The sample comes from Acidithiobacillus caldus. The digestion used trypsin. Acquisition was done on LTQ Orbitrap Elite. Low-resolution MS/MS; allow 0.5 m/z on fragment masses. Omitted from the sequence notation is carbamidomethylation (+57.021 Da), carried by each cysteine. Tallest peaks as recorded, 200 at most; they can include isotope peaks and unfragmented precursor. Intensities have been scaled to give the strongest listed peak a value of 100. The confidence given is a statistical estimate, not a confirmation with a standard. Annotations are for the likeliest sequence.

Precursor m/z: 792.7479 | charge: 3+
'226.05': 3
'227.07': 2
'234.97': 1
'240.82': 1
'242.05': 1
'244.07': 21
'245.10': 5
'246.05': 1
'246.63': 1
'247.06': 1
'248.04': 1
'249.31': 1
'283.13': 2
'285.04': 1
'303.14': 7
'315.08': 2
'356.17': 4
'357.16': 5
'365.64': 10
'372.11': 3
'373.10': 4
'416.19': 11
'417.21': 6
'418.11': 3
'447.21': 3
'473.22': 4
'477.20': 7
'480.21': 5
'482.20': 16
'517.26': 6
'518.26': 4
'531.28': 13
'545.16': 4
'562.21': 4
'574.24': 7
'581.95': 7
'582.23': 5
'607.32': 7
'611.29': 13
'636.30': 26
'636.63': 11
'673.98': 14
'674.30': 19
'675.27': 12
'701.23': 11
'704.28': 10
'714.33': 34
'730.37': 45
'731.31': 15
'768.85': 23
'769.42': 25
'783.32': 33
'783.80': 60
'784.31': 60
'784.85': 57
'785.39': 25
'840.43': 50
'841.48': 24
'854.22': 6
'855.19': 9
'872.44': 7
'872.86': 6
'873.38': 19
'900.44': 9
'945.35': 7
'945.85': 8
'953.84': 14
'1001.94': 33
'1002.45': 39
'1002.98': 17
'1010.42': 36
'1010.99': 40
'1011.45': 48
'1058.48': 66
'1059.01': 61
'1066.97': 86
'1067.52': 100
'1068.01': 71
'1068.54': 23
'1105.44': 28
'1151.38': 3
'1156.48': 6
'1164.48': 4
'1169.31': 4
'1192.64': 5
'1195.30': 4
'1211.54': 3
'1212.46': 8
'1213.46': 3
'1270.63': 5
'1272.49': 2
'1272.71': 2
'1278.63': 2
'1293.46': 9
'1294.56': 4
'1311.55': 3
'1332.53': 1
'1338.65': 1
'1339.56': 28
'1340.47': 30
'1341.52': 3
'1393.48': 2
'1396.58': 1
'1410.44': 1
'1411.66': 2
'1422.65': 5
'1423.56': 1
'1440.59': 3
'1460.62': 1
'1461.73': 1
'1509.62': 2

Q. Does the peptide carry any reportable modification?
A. No, nothing to report.

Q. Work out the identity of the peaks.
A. 244.07: y2, 357.16: y3, 1156.48: y9, 1270.63: y10, 704.28: y11++, 768.85: y12++, 840.43: b7, 611.29: b10++, 872.44: b14++, 953.84: b15++, 636.63: b15+++, 1010.99: b16++, 674.30: b16+++, 1067.52: b17++, 607.32: b5-NH3, 730.37: b12-H2O++, 841.48: b7 M+1

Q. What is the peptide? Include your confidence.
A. QRLIITDEHNEQHEYLIPK
Match confidence: secure

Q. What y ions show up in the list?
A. y2, y3, y9, y10, y11 and y12.

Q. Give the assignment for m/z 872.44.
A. At m/z 872.44 the ion is b14++, which denotes the first 14 residues (QRLIITDEHNEQHE), charge 2+.

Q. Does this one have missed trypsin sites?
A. 1, located after R2.

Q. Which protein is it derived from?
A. DNA-directed RNA polymerase subunit beta' (rpoC, A0A1E7YXM4), residues 1161 to 1179.